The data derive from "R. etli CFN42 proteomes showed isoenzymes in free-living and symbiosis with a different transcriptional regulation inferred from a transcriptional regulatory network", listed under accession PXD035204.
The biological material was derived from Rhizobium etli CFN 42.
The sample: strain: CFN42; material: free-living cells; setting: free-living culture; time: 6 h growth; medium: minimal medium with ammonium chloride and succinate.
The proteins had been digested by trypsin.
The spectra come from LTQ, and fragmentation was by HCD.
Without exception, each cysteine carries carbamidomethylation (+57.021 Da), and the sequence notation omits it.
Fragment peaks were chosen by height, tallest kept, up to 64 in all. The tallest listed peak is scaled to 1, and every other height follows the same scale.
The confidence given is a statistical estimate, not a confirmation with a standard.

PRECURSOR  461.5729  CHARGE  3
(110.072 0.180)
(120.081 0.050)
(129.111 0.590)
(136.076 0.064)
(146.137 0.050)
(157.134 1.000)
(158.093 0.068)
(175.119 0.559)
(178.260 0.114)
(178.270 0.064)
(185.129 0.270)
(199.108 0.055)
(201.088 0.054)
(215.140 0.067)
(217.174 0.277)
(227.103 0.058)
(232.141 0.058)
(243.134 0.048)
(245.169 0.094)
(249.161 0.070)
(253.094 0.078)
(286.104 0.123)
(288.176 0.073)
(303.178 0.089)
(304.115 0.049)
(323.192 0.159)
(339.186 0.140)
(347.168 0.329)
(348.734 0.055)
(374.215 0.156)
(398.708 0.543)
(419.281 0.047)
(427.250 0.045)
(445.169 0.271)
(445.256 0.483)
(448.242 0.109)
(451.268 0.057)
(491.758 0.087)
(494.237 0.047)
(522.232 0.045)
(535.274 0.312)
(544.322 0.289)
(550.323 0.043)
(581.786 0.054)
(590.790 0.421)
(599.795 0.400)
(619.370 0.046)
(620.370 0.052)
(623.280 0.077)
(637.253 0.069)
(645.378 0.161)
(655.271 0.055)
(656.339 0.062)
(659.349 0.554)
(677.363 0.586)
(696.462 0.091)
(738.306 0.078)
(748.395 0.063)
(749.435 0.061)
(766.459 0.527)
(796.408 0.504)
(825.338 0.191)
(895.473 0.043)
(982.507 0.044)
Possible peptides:
- ALESSVHDVAAAGR (very strong)
PTMs: none
Molecular formula: C57H95N19O21
Calculated mass: 1381.6950 Da
Precursor mass error: +1.4 ppm
Measured neutral mass: 1381.697 Da
Peak labels:
H immonium: 110.07
a2: 157.13
y1-NH3: 158.09
y1: 175.12
b2: 185.13
internal-LE-CO: 215.14
y2: 232.14
internal-LE: 243.13
internal-HD: 253.09
internal-ESS-H2O: 286.10
y3: 303.18
internal-ESS: 304.12
y4: 374.22
y8^2: 398.71
y5: 445.26
y9^2: 448.24
y10^2: 491.76
y11^2: 535.27
y6: 544.32
y12-H2O^2: 590.79
y12^2: 599.80
y13^2: 656.34
y7: 659.35
y8: 796.41
y9: 895.47
y10: 982.51